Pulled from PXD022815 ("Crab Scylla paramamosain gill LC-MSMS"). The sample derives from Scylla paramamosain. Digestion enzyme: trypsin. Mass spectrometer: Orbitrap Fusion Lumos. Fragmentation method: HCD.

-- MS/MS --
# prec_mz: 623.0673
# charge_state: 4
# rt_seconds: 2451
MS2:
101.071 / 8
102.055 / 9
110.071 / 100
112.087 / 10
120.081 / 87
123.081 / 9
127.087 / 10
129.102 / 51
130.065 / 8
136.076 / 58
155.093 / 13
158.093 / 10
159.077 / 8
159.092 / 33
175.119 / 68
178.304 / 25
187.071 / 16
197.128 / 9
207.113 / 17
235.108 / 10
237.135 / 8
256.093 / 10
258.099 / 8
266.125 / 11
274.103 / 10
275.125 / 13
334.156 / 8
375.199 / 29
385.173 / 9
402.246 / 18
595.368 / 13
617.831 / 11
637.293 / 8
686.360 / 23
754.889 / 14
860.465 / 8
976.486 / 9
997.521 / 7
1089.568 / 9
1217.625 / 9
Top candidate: KGESFFWVHHQLTVRFDAER - 0.90
PTMs: none; Elemental formula: C115H165N33O30; Theoretical neutral mass: 2488.2400 Da; Error: +0.0 ppm; Matched intensity: 70%
Fragment ions: {"imm Q": 101.071, "imm E": 102.055, "imm H": 110.071, "imm R-NH3": 112.087, "imm F": 120.081, "y1-NH3": 158.093, "int(GE-CO)": 159.077, "imm W": 159.092, "y1": 175.119, "int(GE)": 187.071, "int(SF-CO)": 207.113, "int(SF)": 235.108, "int(VH)": 237.135, "int(GES-H2O)": 256.093, "int(HQ)": 266.125, "int(GES)": 274.103, "int(HH)": 275.125, "int(FW)": 334.156, "y3": 375.199, "b4-NH3": 385.173, "y10(2+)": 617.831, "y5": 637.293, "y11(2+)": 686.360, "y12(2+)": 754.889, "y8-NH3": 976.486, "y9-NH3": 1089.568, "y10-NH3": 1217.625}